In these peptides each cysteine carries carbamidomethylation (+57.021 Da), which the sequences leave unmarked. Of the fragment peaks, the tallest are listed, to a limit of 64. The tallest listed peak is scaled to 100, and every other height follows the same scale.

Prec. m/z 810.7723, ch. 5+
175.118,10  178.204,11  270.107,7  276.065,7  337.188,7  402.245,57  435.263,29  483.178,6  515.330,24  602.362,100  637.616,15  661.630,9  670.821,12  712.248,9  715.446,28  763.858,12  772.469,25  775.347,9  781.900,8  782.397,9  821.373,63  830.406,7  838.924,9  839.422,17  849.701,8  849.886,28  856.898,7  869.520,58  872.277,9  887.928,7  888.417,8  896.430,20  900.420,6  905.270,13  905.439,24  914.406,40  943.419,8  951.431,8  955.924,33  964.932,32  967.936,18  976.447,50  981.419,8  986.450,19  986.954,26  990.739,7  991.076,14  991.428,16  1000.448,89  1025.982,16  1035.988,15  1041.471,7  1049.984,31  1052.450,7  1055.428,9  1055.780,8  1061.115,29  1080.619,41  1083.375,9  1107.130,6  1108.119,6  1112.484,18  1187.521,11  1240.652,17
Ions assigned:
  175.118 y1 +R
  402.245 y4 +GAV
  515.330 y5 +L
  602.362 y6 +S
  715.446 y7 +I
  772.469 y8 +G
  869.520 y9 +P
  435.263 y9 2+
  1080.619 y11 +PN
  1240.652 y12 +C
  781.900 y16 2+
  838.924 y17 2+ +N
  896.430 y18 2+ +D
  976.447 y19 2+ +C
  1025.982 y20 2+ +V
  670.821 b12 2+
  763.858 b13 2+ +W
  821.373 b14 2+ +D
  849.886 b15 2+ +G
  914.406 b16 2+ +E
  964.932 b17 2+ +T
  1000.448 b18 2+ +A
  1049.984 b19 2+ +V
  1187.521 b21 2+ +CD
  990.739 b27 3+
  1061.115 b29 3+ +PN
  1112.484 b31 3+ +PG
  830.406 y17-NH3 2+
  887.928 y18-NH3 2+
  967.936 y19-NH3 2+
  955.924 b17-H2O 2+
  991.428 b18-H2O 2+
  1041.471 b19-NH3 2+
  276.065 internal-CD
  782.397 y16 2+ iso1
  839.422 y17 2+ iso1
  991.076 b27 3+ iso1
Peptide candidates:
1. GSPVRQCRPNGMWDGETAVCDNGAGHCPNPGISLGAVR [99%]
Modifications: only the fixed ones | Molecular formula: C165H261N57O55S4 | Theoretical neutral mass: 4048.8261 Da | Share of listed intensity explained: 78% | Cleavages seen: 20 of 37 | Stretches of unproven order: G1-M12, G23-H26, P28-N29, G35-V37

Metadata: Sample origin: Macaca mulatta. Experimental condition: material: depleted plasma; health: cortical injury of primary motor cortex; time: 14 days after injury (before second infusion). Proteins were cut into peptides with trypsin. The fragmentation method was HCD, and the measurements were made on Orbitrap Fusion Lumos.